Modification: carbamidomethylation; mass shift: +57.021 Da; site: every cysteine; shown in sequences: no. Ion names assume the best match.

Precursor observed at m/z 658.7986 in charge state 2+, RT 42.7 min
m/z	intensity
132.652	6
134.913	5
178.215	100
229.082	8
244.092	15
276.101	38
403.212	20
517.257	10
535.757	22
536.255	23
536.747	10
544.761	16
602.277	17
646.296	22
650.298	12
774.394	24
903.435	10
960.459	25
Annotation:
- 960.459: y8
- 774.394: y6
- 536.255: y9-17^2+
- 535.757: y9-18^2+
- 646.296: y5
- 403.212: y3
- 602.277: y10^2+
- 544.761: y9^2+
- 244.092: int. DQ
- 903.435: y7
- 517.257: y4
- 229.082: b2
Best match: [Acetyl]-ADQGEKENPMR
Conf.: 99%
Mods: acetylation on the N-terminus; Chemical formula: C52H85N17O21S; Share of listed intensity explained: 55%; Backbone bonds with an ion: 8 of 10; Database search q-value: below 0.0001; Organism: Homo sapiens; Precursor neutral mass: 1315.583 Da; Order not shown by the fragments: P9-R11

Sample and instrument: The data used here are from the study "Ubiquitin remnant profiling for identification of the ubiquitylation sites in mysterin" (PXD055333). The specimen is from Homo sapiens. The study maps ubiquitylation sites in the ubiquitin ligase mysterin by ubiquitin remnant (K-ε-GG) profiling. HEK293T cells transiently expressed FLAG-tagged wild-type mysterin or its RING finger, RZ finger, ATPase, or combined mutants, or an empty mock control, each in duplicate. Conditions of this sample: strain: HEK293T; material: cells; genotype: mysterin RING finger and ATPase mutant (H4014N/K2426A/K2775A) overexpression; extract: K-ε-GG ubiquitin remnant peptide enrichment. Peptides were generated by digestion with trypsin. Acquisition: HCD on Orbitrap Fusion Lumos.